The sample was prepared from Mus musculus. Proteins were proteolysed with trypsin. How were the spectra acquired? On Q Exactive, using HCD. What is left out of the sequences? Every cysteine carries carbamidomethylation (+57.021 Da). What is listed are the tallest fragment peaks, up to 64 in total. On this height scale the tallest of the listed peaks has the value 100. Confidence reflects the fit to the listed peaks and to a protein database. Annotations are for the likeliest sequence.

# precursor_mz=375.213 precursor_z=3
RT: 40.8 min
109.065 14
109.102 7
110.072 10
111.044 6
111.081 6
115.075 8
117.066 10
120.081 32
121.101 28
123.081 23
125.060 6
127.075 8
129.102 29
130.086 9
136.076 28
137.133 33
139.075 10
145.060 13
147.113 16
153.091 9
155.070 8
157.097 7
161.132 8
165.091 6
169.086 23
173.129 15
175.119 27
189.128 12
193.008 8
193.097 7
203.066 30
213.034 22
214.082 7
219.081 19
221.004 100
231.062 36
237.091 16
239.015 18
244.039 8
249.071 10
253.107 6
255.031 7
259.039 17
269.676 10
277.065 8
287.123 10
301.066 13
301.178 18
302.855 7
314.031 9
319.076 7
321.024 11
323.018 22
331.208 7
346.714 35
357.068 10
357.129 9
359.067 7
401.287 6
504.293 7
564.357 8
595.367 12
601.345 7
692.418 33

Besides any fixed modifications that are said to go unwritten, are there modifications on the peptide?
No modifications to list.

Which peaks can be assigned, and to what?
110.072 (Imm-H), 117.066 (a2), 145.060 (b2), 175.119 (y1), 214.082 (b3-H2O), 269.676 (y4 2+), 346.714 (y6 2+), 401.287 (y3), 595.367 (y5), 692.418 (y6)

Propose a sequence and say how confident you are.
SGSSLPGHLLR
Reliability: 99%

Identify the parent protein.
Nuclear pore complex protein Nup107 (Nup107, Q8BH74), residues 539 to 549.